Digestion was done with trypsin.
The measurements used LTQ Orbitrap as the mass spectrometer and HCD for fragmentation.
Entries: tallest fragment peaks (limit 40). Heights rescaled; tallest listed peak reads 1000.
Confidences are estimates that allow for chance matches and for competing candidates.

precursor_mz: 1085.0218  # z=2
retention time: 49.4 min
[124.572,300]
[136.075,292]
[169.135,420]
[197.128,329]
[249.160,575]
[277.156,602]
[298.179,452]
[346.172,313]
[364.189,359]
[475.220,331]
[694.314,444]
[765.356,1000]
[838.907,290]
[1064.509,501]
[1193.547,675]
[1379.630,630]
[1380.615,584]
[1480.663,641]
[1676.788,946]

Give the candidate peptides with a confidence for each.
{"LYSEPVTWEEAVATC(+57.02)SAQK": 0.99}

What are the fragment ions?
136.075 immonium Y, 169.135 int(PV-CO), 197.128 int(PV), 249.160 a2+, 277.156 b2+, 298.179 int(PVT), 346.172 b3-H2O+, 364.189 b3+, 475.220 b4-H2O+, 694.314 y6+, 765.356 y7+, 838.907 y15++, 1064.509 y10+, 1193.547 y11+, 1379.630 y12+, 1480.663 y13+, 1676.788 y15+

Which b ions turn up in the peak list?
b2 and b3.

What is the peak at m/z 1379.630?
It is y12+ at m/z 1379.630: the last 12 residues (WEEAVATCSAQK), charge 1+.

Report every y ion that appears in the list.
y6, y7, y10, y11, y12, y13 and y15.